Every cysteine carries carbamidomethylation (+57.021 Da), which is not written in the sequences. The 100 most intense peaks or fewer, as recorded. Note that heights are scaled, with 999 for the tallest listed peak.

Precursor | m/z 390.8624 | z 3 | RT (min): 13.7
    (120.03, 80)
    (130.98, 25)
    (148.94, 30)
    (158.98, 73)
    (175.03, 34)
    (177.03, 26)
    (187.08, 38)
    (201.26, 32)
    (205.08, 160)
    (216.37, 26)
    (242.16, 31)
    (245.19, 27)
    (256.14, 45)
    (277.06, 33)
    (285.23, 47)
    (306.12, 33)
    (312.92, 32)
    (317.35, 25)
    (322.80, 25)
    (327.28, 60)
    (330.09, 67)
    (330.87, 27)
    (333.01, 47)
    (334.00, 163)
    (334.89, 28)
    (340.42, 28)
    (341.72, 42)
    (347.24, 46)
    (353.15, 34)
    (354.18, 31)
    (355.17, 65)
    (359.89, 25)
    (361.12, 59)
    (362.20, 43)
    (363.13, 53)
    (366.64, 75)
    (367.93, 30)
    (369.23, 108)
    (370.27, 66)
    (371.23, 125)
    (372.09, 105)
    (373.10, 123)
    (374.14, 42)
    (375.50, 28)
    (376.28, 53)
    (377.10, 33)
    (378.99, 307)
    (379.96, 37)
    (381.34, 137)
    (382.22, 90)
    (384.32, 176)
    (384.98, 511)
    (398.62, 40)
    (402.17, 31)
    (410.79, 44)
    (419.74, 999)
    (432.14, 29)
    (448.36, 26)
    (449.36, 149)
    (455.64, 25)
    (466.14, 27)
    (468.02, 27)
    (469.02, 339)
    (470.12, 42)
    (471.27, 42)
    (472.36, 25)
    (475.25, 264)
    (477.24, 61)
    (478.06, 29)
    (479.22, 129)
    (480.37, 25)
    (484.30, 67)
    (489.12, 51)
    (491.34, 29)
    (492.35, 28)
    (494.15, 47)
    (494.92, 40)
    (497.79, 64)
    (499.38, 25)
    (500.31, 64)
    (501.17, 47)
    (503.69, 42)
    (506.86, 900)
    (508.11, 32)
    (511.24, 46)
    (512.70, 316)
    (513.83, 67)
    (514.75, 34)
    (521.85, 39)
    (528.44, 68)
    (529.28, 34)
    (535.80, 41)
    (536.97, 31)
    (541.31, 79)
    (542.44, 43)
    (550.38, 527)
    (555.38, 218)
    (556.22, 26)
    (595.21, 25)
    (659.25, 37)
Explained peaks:
ion	m/z
y4-H2O+	384.32
y9++	449.36
y10++	506.86
b11++	512.70
y11++	550.38
Sequence: ASDTHGLSPSAK
Confidence in the match: secure
Lower-ranked matches: n/a
Calculated monoisotopic mass: 1169.5677 Da; Matched intensity: 23%; Cleavages seen: 4 of 11; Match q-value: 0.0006; Neutral mass: 1169.565 Da

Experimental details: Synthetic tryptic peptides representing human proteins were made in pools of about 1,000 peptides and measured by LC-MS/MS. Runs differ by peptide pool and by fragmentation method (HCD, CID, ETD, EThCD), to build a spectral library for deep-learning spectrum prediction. Which instrument and fragmentation? Orbitrap Fusion ETD and CID. Fragments were measured at unit resolution, so match them within 0.5 m/z. Origin: chemical peptide synthesis.